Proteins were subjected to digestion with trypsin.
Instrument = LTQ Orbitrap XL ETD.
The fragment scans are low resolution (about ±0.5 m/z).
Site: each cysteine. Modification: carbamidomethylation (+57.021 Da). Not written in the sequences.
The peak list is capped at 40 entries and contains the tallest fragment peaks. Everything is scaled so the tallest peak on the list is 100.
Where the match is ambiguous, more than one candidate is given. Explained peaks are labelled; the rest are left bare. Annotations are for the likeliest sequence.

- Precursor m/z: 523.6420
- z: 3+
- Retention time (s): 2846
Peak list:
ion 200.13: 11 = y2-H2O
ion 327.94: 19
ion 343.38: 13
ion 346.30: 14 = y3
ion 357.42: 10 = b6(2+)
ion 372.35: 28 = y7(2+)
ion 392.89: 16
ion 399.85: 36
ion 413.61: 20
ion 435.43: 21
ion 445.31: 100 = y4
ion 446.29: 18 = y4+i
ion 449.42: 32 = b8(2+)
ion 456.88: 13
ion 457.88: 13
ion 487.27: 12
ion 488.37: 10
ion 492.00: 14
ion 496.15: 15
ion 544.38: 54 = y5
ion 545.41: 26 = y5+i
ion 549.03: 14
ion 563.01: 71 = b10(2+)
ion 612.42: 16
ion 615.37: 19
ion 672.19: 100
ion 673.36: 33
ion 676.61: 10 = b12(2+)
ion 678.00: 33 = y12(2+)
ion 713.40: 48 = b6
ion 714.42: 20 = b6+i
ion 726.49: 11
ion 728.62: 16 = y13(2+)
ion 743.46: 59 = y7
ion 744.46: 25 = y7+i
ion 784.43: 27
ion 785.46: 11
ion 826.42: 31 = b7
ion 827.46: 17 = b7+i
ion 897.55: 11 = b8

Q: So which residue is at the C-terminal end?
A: It is lysine (K).

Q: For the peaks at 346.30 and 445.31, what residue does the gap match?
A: Gap 99.01: valine (V), residue mass 99.07.

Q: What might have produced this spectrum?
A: ITNRDIIAQVVQAK
Reliability: 99%

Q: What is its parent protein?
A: 60S ribosomal protein L5 (TCDM_07951, V5BHY0), residues 20 to 33.

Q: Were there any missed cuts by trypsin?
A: The peptide has 1, after R4.

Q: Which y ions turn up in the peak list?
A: y3, y4, y5, y7, y12 and y13.